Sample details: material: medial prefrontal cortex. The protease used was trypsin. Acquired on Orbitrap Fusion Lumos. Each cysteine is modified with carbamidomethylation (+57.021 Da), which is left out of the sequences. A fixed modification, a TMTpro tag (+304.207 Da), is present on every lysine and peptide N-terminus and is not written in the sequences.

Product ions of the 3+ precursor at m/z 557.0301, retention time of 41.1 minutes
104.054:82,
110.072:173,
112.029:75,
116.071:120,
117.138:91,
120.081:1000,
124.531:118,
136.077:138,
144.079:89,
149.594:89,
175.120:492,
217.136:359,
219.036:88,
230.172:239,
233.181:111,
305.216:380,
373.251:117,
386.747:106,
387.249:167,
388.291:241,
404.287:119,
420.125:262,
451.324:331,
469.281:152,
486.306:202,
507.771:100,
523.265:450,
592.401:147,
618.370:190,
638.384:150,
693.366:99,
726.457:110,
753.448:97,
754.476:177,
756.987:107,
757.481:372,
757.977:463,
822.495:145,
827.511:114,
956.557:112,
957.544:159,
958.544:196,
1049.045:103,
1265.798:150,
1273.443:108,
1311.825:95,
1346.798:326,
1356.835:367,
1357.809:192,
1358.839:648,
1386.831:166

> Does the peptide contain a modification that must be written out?
No modifications to list.

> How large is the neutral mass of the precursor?
1668.068 Da, obtained as 3 × (m/z − 1.00728).

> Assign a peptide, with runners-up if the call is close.
VSFLKPLTR
Estimated confidence: highly likely
Next best: none

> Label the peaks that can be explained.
{"Imm-F": 120.081, "y1": 175.120, "cleaved tag": 305.216, "b1": 404.287, "y4-NH3": 469.281, "y4": 486.306, "b3": 638.384, "y8": 1265.798}

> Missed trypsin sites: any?
None present.